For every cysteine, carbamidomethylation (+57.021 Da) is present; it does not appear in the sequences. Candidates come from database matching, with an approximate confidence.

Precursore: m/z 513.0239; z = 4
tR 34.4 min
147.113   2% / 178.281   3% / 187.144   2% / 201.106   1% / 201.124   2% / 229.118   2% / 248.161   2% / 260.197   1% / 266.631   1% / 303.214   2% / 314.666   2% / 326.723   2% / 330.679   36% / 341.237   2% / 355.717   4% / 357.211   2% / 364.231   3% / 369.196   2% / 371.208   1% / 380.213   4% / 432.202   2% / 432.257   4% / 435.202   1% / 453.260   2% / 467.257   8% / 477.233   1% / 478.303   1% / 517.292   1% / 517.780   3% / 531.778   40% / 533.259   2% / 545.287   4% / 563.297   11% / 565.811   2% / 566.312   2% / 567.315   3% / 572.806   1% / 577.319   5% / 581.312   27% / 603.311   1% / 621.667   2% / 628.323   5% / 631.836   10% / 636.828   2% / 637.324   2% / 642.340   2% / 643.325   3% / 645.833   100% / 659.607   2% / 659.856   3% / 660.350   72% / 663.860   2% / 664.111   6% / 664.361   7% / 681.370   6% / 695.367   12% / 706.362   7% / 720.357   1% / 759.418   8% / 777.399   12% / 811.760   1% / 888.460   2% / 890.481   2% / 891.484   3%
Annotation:
645.833	b10²⁺
660.350	y5
531.778	b8²⁺
330.679	y5²⁺
581.312	b9²⁺
695.367	b11²⁺
563.297	y4
759.418	y6
467.257	b7²⁺
545.287	y4-H2O
380.213	y6²⁺
432.257	y3
643.325	y5-NH3
888.460	y7
369.196	b5²⁺
147.113	y1
303.214	y2
201.124	VE-CO internal
642.340	y5-H2O
637.324	b10-NH3²⁺
636.828	b10-H2O²⁺
229.118	VE internal
371.208	y6-H2O²⁺
720.357	b5-NH3
Proposed peptides:
1. RRYNFPVEVEVPMERK (firm, 99%)
Modifications: none
Mass error: +1.9 ppm
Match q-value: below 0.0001
Protein: DNA-dependent protein kinase catalytic subunit (PRKDC, P78527)
Location: 1986-2001
Species: Homo sapiens
Probably co-isolated: RSMGLTLAESELTK, 3+, precursor 512.61. Ions: y2 248.161, b4 432.202, y5 577.319, y6 706.362, y7 777.399, y8 890.481

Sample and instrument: The study covers Homo sapiens and Mus musculus. Protein cleavage by trypsin. Measured on Orbitrap Fusion Lumos (HCD).